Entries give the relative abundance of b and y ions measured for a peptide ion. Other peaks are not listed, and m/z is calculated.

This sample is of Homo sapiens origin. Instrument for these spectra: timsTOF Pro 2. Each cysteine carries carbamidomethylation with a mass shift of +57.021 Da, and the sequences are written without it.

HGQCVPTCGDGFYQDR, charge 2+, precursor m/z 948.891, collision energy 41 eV
323.146|64 b3
483.177|56 b4
581.268|49 y4
582.245|53 b5
785.358|37 y6
940.376|100 b8
1112.425|27 b10
1315.537|34 y11
1574.636|39 y13

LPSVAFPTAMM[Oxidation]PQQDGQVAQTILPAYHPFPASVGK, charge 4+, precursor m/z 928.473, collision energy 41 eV
298.176|73 b3
397.245|85 b4
468.282|100 b5
470.256|55 y9(2+)
558.325|23 y6
615.350|63 b6
635.833|56 y12(2+)
692.375|86 y13(2+)
712.403|82 b7
748.917|73 y14(2+)
802.446|75 y8
813.451|64 b8
863.470|87 y16(2+)
884.488|50 b9
898.988|62 y17(2+)
939.505|73 y9
948.523|56 y18(2+)
1015.528|57 b10
1041.062|43 y20(2+)
1098.576|48 y21(2+)
1102.568|31 y10
1162.563|50 b11
1162.605|65 y22(2+)
1173.605|54 y11
1270.658|58 y12
1275.161|94 y24(2+)
1383.742|43 y13
1387.675|34 b13

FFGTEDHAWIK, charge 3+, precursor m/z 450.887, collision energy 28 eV
352.166|74 b3
446.276|94 y3
453.213|100 b4
500.248|86 y8(2+)
528.759|63 y9(2+)
602.293|95 y10(2+)
654.372|72 y5
769.399|55 y6
898.442|43 y7
999.489|49 y8
1056.511|77 y9
1091.458|34 b9

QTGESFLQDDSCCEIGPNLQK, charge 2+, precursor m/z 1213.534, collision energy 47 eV
275.171|100 y2
503.210|71 b5
599.351|46 y5
656.373|32 y6
769.457|56 y7
1006.448|56 b9
1058.530|62 y9